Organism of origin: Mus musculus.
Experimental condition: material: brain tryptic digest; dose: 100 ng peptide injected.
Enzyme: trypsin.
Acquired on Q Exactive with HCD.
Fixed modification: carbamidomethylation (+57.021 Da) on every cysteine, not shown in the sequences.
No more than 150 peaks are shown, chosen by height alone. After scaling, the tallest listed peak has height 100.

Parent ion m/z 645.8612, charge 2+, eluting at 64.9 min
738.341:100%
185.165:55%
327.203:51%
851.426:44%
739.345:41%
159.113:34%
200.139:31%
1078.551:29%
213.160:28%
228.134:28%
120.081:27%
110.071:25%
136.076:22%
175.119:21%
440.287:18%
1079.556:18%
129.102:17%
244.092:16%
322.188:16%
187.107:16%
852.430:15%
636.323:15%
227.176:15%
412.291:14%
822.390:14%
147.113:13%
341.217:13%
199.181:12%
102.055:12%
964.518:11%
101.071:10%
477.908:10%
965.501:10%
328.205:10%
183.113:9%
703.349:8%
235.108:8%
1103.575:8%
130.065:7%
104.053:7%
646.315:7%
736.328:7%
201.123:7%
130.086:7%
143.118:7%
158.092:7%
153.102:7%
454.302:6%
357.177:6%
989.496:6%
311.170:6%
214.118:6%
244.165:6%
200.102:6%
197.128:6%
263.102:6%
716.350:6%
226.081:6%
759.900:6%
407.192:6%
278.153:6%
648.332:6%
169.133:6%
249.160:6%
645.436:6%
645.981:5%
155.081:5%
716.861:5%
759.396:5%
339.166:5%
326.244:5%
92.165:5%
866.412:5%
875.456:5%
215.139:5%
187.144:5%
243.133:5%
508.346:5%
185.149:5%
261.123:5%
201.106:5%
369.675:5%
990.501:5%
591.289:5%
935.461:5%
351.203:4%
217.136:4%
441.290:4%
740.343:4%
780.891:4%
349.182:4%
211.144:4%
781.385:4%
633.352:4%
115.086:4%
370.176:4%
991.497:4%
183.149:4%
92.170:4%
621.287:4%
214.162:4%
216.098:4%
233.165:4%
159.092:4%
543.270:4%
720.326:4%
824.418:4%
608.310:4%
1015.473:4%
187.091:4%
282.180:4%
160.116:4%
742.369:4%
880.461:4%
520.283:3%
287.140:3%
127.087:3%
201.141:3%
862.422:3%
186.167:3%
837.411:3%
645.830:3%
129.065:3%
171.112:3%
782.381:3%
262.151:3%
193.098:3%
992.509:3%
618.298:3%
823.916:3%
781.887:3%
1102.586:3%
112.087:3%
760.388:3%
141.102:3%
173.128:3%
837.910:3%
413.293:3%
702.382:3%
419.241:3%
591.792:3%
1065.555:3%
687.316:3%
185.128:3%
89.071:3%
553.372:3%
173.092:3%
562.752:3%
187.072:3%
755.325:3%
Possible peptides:
1. LVNILPYESSR, probability 99%
Modified residues: none | Elemental formula: C58H95N15O18 | Monoisotopic mass: 1289.6980 Da | Matched intensity: 41% | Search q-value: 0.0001 | Protein match: Receptor-type tyrosine-protein phosphatase S (Ptprs, B0V2N1) | Position in protein: 1670-1680 | Organism: Mus musculus
Identified fragments: y1 = 175.119 | y2 = 262.151 | y3 = 349.182 | y6 = 738.341 | y6++ = 369.675 | y7 = 851.426 | y8 = 964.518 | y9 = 1078.551 | b2 = 213.160 | b3 = 327.203 | b4 = 440.287 | b5 = 553.372 | y1-NH3 = 158.092 | y6-H2O = 720.326 | a2 = 185.165 | a4 = 412.291 | NIL internal = 341.217 | imm. E = 102.055 | imm. R-NH3 = 112.087 | imm. Y = 136.076 | a2 isotope = 186.167 | b2 isotope = 214.162 | b3 isotope = 328.205 | y6++ isotope = 370.176 | a4 isotope = 413.293 | b4 isotope = 441.290 | y6 isotope = 739.345 | y6 2nd isotope = 740.343 | y7 isotope = 852.430 | y9 isotope = 1079.556